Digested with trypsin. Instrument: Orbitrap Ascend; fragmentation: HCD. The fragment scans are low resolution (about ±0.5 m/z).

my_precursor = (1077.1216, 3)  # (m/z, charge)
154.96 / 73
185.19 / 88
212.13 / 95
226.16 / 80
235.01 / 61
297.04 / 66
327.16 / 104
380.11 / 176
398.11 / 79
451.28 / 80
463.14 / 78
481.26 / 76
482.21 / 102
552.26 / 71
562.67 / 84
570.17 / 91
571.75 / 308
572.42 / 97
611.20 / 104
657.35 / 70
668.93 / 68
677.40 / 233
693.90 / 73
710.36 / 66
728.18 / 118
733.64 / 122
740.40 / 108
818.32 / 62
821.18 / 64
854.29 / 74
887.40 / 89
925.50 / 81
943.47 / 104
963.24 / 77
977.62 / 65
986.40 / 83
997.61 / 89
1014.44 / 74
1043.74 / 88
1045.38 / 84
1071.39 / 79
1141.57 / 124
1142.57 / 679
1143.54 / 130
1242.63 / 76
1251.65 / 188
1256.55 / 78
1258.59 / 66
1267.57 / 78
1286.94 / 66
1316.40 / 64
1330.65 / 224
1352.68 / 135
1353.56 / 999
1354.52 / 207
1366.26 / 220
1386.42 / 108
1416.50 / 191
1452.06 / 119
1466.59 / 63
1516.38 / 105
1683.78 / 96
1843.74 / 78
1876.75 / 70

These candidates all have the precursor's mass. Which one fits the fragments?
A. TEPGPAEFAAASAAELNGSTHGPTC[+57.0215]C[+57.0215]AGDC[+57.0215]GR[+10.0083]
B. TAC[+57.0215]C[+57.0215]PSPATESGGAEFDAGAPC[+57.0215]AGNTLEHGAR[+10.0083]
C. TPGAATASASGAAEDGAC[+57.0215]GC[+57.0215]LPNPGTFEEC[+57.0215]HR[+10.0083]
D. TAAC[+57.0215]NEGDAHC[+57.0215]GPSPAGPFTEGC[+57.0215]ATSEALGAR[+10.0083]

C, TPGAATASASGAAEDGAC[+57.0215]GC[+57.0215]LPNPGTFEEC[+57.0215]HR[+10.0083]. Matching the b and y ions to the spectrum gives 4 for A, 5 for B, 34 for C and 5 for D.

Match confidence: confident
Explained peaks:
185.19,y1
482.21,y3
611.20,y4
740.40,y5
887.40,y6
1045.38,y8
1142.57,y9
571.75,y9(2+)
1256.55,y10
1353.56,y11
677.40,y11(2+)
1466.59,y12
1683.78,y14
1843.74,y15
1251.65,y23(2+)
1286.94,y24(2+)
1330.65,y25(2+)
1366.26,y26(2+)
1416.50,y27(2+)
1452.06,y28(2+)
1516.38,y30(2+)
327.16,b4
398.11,b5
570.17,b7
657.35,b8
728.18,b9
943.47,b12
1014.44,b13
1258.59,b15
1386.42,b17
693.90,b17(2+)
1876.75,b21
977.62,y17-18(2+)
1242.63,y23-18(2+)
380.11,b5-18
481.26,b6-18
552.26,b7-18
710.36,b9-18
854.29,b11-18
925.50,b12-18
1043.74,y31(3+) or y18(2+)
1071.39,precursor-18(3+)
1354.52,y11 13C